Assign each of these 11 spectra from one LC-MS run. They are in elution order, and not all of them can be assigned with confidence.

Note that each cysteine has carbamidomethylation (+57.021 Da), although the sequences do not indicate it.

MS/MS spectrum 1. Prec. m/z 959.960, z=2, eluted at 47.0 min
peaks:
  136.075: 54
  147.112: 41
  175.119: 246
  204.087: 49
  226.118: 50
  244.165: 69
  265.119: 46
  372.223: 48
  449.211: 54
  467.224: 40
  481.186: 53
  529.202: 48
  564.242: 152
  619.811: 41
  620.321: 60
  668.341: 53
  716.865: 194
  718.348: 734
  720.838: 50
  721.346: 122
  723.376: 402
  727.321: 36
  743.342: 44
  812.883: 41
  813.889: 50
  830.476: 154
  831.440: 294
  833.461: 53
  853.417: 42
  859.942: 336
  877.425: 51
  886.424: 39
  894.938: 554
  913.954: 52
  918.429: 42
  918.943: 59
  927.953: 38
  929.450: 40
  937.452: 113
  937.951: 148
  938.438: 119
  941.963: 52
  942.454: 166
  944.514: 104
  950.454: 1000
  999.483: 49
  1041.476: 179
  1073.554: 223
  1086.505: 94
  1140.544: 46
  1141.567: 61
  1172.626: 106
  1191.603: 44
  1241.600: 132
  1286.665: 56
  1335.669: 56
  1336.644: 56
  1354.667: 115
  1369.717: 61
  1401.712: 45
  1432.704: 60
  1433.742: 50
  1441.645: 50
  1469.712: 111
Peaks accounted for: 136.075 (Y immonium), 175.119 (y1), 265.119 (a2), 449.211 (b3), 481.186 (y3-NH3), 564.242 (b4), 727.321 (y5), 886.424 (y15-NH3 2+), 894.938 (y15 2+), 950.454 (parent-H2O 2+), 1041.476 (y9), 1140.544 (y10), 1191.603 (b11), 1241.600 (y11), 1354.667 (y12), 1469.712 (y13)
Putative peptide: EYRDLTVSGAVTQCYR selected as M+1
Conf.: 99%
Alternative assignments: none in contention

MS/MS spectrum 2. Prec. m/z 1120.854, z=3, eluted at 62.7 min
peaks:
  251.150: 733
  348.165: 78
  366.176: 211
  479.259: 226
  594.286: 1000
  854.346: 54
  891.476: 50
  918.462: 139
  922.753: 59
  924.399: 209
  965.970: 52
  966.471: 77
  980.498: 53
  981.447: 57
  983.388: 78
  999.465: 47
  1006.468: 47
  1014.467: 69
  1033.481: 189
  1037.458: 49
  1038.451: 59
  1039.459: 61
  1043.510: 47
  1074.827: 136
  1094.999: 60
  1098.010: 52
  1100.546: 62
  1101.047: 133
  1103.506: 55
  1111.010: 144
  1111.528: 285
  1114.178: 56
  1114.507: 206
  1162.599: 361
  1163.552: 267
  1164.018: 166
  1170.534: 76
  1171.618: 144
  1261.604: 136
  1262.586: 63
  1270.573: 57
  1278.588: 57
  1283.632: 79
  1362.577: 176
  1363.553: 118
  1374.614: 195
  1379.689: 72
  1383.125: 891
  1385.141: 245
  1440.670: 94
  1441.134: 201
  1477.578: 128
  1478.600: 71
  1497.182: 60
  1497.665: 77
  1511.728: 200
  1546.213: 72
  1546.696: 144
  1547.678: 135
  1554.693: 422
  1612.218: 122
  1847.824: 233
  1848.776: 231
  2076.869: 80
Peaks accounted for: 251.150 (b2), 348.165 (b3-H2O), 366.176 (b3), 479.259 (b4), 594.286 (b5), 854.346 (y6), 924.399 (y15 2+), 983.388 (y7), 1033.481 (b9), 1038.451 (y17 2+), 1094.999 (y18 2+), 1111.528 (b20-NH3 2+), 1114.178 (parent-H2O 3+), 1114.507 (parent-NH3 3+), 1170.534 (b10), 1283.632 (b11), 1362.577 (y10), 1374.614 (y23-NH3 2+), 1379.689 (b12-NH3), 1383.125 (y23 2+), 1477.578 (y11), 1497.182 (y25 2+), 1511.728 (b13), 1554.693 (y26 2+), 1847.824 (y15)
Putative peptide: HIDIDPENVHILDGNAKDLEHECNEFER selected as M+2
Conf.: 90%
Alternative assignments: none in contention

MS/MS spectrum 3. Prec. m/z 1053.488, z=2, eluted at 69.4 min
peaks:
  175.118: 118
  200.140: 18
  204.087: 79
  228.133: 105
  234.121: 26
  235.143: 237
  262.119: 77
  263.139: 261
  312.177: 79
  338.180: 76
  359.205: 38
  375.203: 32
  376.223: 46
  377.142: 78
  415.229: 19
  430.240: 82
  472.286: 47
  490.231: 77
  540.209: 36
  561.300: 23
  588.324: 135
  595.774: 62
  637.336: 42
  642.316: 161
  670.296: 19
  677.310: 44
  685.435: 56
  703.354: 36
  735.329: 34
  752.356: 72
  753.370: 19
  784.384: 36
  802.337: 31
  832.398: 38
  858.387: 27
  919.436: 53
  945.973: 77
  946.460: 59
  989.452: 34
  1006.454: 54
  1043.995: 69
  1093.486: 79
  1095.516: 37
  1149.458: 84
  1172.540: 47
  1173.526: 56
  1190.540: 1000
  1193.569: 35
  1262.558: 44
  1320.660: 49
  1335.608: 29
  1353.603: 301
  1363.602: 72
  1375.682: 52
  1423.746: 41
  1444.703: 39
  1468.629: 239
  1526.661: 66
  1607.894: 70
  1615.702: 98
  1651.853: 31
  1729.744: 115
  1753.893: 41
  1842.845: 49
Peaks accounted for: 175.118 (y1), 200.140 (int(IN-CO)), 228.133 (int(IN)), 234.121 (int(NF-CO)), 235.143 (a2), 262.119 (int(NF)), 263.139 (b2), 312.177 (y2), 375.203 (int(INF)), 376.223 (b3), 490.231 (int(INFD)), 540.209 (int(NFDY)), 588.324 (y4), 595.774 (y10 2+), 637.336 (b5), 677.310 (y11 2+), 703.354 (y5), 735.329 (b6-NH3), 752.356 (b6), 832.398 (y6), 919.436 (y7), 1006.454 (y8), 1093.486 (y9), 1172.540 (y10-H2O), 1173.526 (y10-NH3), 1190.540 (y10), 1335.608 (y11-H2O), 1353.603 (y11), 1468.629 (y12), 1615.702 (y13), 1729.744 (y14), 1842.845 (y15)
Putative peptide: YVINFDYPSSSEDYIHR selected as M+1
Conf.: 99%
Alternative assignments: none in contention

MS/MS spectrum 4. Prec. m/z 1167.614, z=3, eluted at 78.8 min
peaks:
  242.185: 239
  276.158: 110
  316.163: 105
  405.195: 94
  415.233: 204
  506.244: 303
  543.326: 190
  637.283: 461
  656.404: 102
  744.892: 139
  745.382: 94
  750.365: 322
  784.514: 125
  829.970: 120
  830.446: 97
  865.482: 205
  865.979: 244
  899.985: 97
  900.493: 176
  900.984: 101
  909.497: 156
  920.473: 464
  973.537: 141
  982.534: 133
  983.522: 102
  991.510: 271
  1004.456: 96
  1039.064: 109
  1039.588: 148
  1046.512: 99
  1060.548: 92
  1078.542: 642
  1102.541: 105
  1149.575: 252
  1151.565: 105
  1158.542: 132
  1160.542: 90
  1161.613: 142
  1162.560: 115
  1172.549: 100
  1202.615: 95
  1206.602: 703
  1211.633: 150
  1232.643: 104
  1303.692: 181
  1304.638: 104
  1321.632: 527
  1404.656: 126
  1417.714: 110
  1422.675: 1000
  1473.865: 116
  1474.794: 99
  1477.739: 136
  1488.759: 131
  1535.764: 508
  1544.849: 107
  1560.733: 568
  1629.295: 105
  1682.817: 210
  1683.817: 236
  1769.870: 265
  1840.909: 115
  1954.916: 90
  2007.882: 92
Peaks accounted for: 242.185 (b2), 276.158 (y2), 316.163 (int(PAF)), 405.195 (y3), 415.233 (int(PAFV)), 506.244 (y4), 543.326 (int(PAFVK)), 637.283 (y5), 656.404 (b6), 750.365 (y6), 784.514 (b7), 829.970 (b16 2+), 865.482 (b17 2+), 865.979 (b17 2+ iso1), 899.985 (b18-H2O 2+), 900.493 (b18-NH3 2+), 920.473 (y8), 973.537 (b19-H2O 2+), 982.534 (b19 2+), 991.510 (y9), 1039.064 (b20 2+), 1060.548 (y10-H2O), 1078.542 (y10), 1149.575 (y11), 1202.615 (b24-NH3 2+), 1206.602 (y12), 1321.632 (y13), 1404.656 (y14-H2O), 1422.675 (y14), 1473.865 (b14), 1488.759 (b30-NH3 2+), 1535.764 (y15), 1629.295 (y32 2+), 1682.817 (y16), 1683.817 (y16 iso1), 1769.870 (y17), 1840.909 (y18), 1954.916 (y19)
Putative peptide: LKPAFVKPYGTVTAANASFLTDGASAGLIMTEEK selected as M+2
Conf.: 98%
Alternative assignments: none in contention

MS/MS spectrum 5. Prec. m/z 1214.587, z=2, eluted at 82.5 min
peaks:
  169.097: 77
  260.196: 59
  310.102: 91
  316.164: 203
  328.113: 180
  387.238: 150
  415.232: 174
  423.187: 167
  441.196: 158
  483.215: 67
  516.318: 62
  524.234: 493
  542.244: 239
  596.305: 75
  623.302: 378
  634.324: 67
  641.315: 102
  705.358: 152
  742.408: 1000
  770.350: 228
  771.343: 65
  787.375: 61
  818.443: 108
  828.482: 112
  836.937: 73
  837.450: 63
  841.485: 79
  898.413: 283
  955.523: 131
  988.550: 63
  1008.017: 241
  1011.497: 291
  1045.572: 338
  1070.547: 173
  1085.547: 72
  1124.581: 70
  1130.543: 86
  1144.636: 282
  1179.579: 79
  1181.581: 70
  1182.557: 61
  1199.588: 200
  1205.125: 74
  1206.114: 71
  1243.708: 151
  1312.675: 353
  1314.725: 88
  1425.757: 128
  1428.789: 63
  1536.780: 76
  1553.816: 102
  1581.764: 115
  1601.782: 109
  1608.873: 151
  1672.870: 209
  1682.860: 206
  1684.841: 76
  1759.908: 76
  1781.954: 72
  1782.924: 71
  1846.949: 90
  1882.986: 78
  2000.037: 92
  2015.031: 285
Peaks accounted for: 634.324 (y5), 705.358 (y6), 818.443 (y7), 836.937 (y16 2+), 988.550 (y9), 1011.497 (y19 2+), 1045.572 (y10), 1144.636 (y11), 1243.708 (y12), 1428.789 (y14), 1608.873 (y16-CH4SO), 1672.870 (y16), 1759.908 (y17), 2015.031 (y20-CH4SO)
Putative peptide: TSCGDFSPM[+15.9949]NAVVGGIIAQEVMK selected as M+1
Conf.: 90%
Alternative assignments: none in contention

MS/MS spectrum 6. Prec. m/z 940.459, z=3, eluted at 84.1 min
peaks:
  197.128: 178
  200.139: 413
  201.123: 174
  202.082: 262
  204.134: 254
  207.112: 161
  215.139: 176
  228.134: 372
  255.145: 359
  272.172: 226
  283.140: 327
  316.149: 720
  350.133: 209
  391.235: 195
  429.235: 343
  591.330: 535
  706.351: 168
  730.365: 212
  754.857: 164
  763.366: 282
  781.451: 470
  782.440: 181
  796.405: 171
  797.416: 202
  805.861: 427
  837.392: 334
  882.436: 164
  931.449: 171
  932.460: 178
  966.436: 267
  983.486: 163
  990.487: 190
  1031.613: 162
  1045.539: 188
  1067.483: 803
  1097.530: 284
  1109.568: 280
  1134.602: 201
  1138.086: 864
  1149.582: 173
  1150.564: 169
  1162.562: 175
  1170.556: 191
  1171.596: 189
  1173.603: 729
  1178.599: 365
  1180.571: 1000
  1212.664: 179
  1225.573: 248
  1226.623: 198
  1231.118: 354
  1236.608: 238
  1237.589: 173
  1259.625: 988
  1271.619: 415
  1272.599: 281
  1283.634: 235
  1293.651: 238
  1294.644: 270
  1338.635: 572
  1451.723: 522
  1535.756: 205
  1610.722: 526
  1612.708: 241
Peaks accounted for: 197.128 (int(LT-H2O)), 200.139 (int(AK)), 202.082 (b3), 215.139 (int(LT)), 228.134 (int(IN)), 283.140 (b4-H2O), 591.330 (y6), 706.351 (y7), 754.857 (b17-NH3 2+), 763.366 (b17 2+), 837.392 (y8), 966.436 (y9), 1045.539 (y19 2+), 1067.483 (y10), 1109.568 (y21 2+), 1138.086 (y22 2+), 1162.562 (y11-H2O), 1170.556 (b14), 1173.603 (y23 2+), 1180.571 (y11), 1231.118 (y24 2+), 1259.625 (y25 2+), 1272.599 (b27 2+), 1283.634 (b15), 1293.651 (y12), 1294.644 (y12 iso1), 1535.756 (y14)
Putative peptide: GGSVGDAGGAADRVINQILTEMDGMGAKK selected as M+1
Conf.: 90%
Alternative assignments: none in contention

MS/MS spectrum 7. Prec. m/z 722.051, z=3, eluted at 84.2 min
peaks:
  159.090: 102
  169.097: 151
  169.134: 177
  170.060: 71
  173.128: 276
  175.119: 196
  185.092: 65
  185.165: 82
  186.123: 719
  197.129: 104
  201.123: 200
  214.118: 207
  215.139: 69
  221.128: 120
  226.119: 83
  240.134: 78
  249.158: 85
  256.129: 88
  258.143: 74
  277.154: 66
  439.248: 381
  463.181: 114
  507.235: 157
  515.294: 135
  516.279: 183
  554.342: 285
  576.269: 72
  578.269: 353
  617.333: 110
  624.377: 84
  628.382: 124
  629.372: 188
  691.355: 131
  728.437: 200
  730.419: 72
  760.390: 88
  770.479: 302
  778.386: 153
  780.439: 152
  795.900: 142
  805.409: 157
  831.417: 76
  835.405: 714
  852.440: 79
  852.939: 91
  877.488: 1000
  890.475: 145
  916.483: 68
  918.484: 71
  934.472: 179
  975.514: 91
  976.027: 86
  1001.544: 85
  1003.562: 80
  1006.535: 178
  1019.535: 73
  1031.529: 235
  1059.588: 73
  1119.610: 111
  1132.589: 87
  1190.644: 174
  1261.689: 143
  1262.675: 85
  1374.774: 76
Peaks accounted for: none made
Putative peptide: none found

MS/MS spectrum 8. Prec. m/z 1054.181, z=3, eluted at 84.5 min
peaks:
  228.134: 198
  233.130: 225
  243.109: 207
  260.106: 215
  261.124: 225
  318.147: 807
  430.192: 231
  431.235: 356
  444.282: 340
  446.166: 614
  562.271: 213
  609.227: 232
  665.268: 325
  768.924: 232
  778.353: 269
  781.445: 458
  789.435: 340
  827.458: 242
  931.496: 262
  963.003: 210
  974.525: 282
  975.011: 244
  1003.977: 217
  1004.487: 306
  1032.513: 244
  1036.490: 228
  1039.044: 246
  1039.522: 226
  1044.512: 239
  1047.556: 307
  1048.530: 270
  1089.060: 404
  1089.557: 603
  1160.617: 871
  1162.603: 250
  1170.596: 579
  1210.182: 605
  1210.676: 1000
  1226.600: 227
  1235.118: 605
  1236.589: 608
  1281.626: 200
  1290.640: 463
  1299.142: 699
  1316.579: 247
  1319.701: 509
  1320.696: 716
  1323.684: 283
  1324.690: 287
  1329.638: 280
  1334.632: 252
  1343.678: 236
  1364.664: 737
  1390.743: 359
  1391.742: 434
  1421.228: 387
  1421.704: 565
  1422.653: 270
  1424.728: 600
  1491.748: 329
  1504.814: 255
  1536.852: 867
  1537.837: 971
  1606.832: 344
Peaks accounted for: 318.147 (b3), 431.235 (b4), 562.271 (b5), 665.268 (y5), 778.353 (y6), 1089.060 (y20 2+), 1089.557 (y20 2+ iso1), 1170.596 (y21 2+), 1226.600 (y22-NH3 2+), 1235.118 (y22 2+), 1290.640 (y23-NH3 2+), 1299.142 (y23 2+), 1364.664 (y24 2+), 1491.748 (y13)
Putative peptide: VAM[+15.9949]LMQEYTQSGGVRPFGVSLLICGWDK selected as M+2
Conf.: 90%
Alternative assignments: none in contention

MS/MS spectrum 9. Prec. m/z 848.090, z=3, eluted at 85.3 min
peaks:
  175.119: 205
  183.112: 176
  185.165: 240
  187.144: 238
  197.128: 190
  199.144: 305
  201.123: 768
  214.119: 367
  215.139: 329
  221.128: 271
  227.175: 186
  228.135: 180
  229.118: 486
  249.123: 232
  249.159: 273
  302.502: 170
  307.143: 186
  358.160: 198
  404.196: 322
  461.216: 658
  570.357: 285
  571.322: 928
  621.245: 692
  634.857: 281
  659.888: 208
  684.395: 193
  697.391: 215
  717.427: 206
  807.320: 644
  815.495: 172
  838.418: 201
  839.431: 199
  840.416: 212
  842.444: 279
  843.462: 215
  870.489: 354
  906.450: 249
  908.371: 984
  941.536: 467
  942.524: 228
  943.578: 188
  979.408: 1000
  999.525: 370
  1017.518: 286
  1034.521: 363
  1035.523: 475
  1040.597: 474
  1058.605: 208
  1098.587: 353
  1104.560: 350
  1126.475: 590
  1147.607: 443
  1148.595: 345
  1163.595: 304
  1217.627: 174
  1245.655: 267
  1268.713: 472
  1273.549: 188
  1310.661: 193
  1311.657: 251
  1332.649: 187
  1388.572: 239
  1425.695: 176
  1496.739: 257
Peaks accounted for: 187.144 (a2), 197.128 (b2-H2O), 215.139 (b2), 307.143 (y2), 404.196 (y3), 461.216 (y4), 621.245 (y5), 634.857 (b12 2+), 807.320 (y6), 908.371 (y7), 941.536 (b9), 979.408 (y8), 1035.523 (y17 2+), 1040.597 (b10), 1126.475 (y9), 1268.713 (b12), 1273.549 (y10), 1388.572 (y11)
Putative peptide: LTEAGEKLVVIDFFATWCGPCK selected as M+1
Conf.: 99%
Alternative assignments: none in contention

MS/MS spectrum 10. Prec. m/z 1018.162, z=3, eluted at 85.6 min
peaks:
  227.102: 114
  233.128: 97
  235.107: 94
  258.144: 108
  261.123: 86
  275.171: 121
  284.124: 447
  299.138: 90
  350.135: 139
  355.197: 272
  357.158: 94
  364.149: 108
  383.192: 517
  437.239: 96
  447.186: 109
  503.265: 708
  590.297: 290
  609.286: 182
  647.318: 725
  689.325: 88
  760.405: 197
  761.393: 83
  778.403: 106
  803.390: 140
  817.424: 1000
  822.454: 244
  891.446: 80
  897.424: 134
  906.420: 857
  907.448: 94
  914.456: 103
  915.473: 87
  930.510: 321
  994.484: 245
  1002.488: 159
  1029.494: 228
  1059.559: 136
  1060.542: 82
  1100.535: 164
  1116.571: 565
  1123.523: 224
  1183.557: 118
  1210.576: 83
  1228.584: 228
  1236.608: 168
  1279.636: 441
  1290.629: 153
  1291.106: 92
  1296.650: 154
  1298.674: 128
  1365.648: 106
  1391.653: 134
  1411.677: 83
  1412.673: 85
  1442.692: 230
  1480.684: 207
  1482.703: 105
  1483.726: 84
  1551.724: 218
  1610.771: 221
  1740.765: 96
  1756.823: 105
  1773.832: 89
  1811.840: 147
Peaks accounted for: 227.102 (int(PE)), 258.144 (y2-NH3), 275.171 (y2), 284.124 (b3), 350.135 (int(YGE)), 355.197 (a4), 357.158 (int(PMQ)), 383.192 (b4), 437.239 (int(PEPL)), 503.265 (y4), 590.297 (y5), 609.286 (b6), 647.318 (y6), 760.405 (y7), 817.424 (y8), 930.510 (y9), 994.484 (y27 3+), 1002.488 (b10-H2O), 1059.559 (y10), 1116.571 (y11), 1183.557 (b11), 1279.636 (y12), 1296.650 (b12), 1411.677 (b13), 1412.673 (b13 iso1), 1442.692 (y13), 1482.703 (b14), 1610.771 (b15), 1756.823 (y16), 1773.832 (b16)
Putative peptide: ADPVPEPLSNYLDAQYYGEIGIGSPMQK
Conf.: 99%
Alternative assignments: none in contention

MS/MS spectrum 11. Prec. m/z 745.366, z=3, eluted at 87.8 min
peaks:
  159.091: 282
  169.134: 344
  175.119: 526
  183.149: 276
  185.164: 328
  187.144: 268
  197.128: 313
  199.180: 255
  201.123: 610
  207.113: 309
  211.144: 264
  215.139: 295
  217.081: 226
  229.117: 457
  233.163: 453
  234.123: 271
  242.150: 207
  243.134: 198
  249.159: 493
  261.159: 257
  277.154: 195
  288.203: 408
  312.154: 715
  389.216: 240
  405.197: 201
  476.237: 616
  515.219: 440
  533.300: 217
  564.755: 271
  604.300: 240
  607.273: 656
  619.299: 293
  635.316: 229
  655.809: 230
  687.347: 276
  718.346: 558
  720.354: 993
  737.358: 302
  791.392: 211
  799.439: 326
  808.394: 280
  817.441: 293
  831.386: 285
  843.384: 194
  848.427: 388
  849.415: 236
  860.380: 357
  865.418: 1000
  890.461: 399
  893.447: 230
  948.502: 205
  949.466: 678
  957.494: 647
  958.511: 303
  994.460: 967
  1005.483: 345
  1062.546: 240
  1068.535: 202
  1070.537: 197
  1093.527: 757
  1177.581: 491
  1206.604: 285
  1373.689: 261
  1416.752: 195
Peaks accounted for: 249.159 (a2), 277.154 (b2), 312.154 (int(PVD)), 405.197 (y3), 476.237 (y4), 607.273 (y5), 687.347 (y12 2+), 720.354 (y6), 831.386 (y7-NH3), 848.427 (y7), 860.380 (b7), 949.466 (y8), 1062.546 (y9), 1177.581 (y10), 1373.689 (y12)
Putative peptide: LYDTYGFPVDLTQLMAEEK selected as M+1
Conf.: 99%
Alternative assignments: none in contention

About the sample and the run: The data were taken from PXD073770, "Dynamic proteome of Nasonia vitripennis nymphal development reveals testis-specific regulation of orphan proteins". Sampled organism(s): Nasonia vitripennis. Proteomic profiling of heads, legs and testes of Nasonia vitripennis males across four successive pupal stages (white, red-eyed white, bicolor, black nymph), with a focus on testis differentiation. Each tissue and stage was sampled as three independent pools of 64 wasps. The digest was prepared with trypsin. Run on Q Exactive HF.